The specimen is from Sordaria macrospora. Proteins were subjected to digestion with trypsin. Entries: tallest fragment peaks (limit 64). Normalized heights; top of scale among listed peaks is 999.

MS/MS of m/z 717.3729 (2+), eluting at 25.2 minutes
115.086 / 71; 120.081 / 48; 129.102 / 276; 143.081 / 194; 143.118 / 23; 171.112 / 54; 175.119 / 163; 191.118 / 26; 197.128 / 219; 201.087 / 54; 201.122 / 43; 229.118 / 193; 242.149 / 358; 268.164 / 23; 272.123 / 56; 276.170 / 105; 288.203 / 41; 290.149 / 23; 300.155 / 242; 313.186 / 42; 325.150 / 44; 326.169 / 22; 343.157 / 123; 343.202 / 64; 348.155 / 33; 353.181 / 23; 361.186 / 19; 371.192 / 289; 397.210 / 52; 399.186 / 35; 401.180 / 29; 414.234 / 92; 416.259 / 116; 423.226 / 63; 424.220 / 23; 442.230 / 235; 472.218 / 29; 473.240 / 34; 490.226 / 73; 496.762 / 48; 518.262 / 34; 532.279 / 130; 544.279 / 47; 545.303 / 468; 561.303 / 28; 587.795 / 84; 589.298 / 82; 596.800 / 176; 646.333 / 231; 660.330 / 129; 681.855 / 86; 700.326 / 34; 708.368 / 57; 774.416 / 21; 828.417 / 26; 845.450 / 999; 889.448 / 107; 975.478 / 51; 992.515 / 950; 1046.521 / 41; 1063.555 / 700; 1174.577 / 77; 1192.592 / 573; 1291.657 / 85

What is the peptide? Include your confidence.
AAVEAFKGDEQLR - 99%

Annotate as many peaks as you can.
- 115.086: a2
- 120.081: Imm-F
- 143.081: b2
- 143.118: int. AV-CO
- 171.112: int. AV
- 175.119: y1
- 201.087: int. EA
- 201.122: int. VE-CO
- 229.118: int. VE
- 242.149: b3
- 276.170: int. FK
- 288.203: y2
- 300.155: int. AVE
- 348.155: int. EAF
- 353.181: b4-H2O
- 371.192: b4
- 414.234: a5
- 416.259: y3
- 423.226: y7²⁺
- 424.220: b5-H2O
- 442.230: b5
- 496.762: y8²⁺
- 532.279: y9²⁺
- 545.303: y4
- 561.303: a6
- 587.795: y10-H2O²⁺
- 589.298: b6
- 596.800: y10²⁺
- 646.333: y11²⁺
- 660.330: y5
- 681.855: y12²⁺
- 700.326: y6-NH3
- 708.368: p-H2O²⁺
- 774.416: b8
- 828.417: y7-NH3
- 845.450: y7
- 889.448: b9
- 975.478: y8-NH3
- 992.515: y8
- 1046.521: y9-NH3
- 1063.555: y9
- 1174.577: y10-H2O
- 1192.592: y10
- 1291.657: y11

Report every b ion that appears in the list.
b2, b3, b4, b5, b6, b8 and b9.